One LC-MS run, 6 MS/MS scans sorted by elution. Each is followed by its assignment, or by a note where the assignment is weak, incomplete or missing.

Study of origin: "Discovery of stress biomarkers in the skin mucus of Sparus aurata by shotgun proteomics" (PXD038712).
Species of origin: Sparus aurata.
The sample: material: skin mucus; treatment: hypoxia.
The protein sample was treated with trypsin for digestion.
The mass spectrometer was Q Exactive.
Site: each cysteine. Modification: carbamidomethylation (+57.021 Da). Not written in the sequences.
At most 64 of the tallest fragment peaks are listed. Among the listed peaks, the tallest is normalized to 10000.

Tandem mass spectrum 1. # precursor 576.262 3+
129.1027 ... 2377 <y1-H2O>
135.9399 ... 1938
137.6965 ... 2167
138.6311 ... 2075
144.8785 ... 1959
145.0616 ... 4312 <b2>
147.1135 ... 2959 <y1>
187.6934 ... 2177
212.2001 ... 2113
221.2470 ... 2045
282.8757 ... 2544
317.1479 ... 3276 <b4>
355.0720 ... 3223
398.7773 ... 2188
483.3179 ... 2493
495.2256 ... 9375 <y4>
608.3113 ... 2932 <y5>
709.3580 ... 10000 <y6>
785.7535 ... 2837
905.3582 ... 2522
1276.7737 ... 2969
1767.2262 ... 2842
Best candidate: GSATTHM(ox)STQTISCTK (0.90)
Protein's organism: Sparus aurata

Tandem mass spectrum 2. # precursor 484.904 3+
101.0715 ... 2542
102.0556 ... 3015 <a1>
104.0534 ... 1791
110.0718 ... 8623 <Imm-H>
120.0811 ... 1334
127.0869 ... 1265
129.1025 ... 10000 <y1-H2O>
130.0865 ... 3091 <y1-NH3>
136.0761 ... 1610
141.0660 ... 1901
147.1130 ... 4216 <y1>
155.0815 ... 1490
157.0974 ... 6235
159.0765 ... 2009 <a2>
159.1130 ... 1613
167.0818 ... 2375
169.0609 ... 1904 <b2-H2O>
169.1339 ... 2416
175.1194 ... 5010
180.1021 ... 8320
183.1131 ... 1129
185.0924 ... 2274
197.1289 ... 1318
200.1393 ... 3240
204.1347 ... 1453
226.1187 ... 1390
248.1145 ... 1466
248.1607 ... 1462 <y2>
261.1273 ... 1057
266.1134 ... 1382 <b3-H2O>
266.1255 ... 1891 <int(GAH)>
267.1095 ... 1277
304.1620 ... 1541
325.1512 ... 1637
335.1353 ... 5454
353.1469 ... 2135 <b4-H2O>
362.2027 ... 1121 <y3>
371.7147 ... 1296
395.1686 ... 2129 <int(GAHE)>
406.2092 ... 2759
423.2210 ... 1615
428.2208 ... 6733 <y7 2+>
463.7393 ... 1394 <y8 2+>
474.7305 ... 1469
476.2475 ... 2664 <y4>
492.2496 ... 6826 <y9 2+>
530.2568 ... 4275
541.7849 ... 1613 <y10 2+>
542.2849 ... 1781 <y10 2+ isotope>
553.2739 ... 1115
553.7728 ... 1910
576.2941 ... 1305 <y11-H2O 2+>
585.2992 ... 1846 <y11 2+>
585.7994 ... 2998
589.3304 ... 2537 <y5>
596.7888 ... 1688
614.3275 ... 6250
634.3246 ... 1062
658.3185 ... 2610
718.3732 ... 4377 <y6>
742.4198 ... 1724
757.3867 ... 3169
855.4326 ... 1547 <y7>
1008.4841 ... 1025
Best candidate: EGPSVGAHEINNTK (0.90)
Protein's organism: Sparus aurata

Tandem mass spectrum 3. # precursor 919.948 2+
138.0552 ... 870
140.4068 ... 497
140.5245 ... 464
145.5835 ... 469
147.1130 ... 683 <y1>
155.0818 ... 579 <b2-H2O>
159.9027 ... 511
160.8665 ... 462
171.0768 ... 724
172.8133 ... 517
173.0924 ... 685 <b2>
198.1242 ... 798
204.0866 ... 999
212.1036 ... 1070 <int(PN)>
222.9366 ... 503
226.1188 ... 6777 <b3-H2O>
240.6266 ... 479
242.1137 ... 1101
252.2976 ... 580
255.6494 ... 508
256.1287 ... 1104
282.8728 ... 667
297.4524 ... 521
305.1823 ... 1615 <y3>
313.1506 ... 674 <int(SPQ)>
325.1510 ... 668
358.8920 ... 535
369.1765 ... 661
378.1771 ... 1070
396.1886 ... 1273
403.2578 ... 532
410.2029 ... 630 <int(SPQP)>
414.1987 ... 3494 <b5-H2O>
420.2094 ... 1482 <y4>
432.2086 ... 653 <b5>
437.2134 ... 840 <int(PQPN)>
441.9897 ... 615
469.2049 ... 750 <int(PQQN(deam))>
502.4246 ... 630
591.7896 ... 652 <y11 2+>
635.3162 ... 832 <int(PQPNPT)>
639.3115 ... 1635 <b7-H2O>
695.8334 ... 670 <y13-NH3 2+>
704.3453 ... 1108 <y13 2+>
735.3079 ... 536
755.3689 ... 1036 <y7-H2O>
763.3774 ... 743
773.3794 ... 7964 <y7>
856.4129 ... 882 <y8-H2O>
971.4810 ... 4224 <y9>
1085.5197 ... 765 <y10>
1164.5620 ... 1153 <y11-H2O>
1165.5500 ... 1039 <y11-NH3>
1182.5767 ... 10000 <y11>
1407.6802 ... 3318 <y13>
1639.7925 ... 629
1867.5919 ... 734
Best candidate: ATATSPQPNPTPQQN(deam)GTK (0.98)

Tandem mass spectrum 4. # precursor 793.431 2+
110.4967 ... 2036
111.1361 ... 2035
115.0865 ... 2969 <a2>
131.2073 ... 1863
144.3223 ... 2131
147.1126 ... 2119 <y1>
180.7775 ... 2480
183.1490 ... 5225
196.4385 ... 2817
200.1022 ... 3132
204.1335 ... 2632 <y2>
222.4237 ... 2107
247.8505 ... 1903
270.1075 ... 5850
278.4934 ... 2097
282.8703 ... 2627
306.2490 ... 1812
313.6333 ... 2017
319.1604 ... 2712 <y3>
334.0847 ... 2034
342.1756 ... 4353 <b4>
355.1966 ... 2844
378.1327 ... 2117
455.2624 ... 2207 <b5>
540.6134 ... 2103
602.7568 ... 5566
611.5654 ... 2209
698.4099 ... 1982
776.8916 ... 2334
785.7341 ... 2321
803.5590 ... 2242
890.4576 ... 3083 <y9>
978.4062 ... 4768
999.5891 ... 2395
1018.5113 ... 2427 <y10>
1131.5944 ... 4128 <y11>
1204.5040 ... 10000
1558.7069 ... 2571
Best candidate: AAAQLLQAQSLTAN(deam)GK (0.90)
Protein's organism: Sparus aurata

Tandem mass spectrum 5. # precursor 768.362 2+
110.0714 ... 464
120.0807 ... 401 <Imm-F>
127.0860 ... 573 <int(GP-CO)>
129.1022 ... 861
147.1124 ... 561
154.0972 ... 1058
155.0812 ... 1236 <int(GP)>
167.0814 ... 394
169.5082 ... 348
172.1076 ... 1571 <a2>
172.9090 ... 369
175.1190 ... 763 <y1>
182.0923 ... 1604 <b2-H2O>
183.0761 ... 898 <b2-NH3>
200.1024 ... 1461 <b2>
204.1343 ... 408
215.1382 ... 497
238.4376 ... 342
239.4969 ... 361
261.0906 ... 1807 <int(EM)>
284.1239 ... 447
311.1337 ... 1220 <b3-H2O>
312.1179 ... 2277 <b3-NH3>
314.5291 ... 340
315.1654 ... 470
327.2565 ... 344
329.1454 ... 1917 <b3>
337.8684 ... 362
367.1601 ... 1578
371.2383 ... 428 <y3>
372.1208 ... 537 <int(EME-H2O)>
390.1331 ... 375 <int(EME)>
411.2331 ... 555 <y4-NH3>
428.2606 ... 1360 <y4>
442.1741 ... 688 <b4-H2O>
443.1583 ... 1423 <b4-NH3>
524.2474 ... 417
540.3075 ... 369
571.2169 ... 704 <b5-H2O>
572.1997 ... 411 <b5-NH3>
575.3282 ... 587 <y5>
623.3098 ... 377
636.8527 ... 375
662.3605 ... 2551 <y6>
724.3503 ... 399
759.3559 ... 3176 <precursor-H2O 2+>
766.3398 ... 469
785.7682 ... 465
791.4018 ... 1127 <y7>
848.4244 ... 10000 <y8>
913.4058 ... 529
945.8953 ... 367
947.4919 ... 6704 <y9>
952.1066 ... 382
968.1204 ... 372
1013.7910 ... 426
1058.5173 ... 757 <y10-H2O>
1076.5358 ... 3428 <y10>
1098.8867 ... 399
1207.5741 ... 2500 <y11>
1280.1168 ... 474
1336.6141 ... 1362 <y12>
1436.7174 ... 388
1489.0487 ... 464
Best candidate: QAEMEVGESFGPVR (0.75); alternatively other (0.25)

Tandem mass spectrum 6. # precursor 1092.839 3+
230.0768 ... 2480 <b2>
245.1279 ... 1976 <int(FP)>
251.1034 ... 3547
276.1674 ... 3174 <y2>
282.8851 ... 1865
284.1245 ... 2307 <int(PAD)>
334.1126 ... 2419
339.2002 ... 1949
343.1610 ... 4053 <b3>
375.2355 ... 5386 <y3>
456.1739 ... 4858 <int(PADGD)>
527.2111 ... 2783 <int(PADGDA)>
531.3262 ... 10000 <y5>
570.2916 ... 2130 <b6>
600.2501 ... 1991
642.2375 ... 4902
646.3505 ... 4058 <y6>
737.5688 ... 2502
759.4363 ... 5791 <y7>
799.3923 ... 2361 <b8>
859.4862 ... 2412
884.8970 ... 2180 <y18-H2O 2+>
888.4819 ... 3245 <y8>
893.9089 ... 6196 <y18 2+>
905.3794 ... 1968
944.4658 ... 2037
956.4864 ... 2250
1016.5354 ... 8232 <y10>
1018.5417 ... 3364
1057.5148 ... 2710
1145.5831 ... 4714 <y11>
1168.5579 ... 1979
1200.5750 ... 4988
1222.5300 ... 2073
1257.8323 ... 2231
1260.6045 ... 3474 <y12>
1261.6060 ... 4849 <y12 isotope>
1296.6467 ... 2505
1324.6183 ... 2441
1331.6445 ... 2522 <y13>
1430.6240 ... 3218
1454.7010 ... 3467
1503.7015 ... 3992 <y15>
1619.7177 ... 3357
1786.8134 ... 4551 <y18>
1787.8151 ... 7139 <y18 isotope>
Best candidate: NDLVGAQTVTDDLFPADGDADEGAELDGVVTR selected as M+1 (0.80); alternatively NDLVGAQ(deam)TVTDDLFPADGDADEGAELDGVVTR (0.10)
The 1 Da shift has two readings: isotope or deamidation.
Protein's organism: Sparus aurata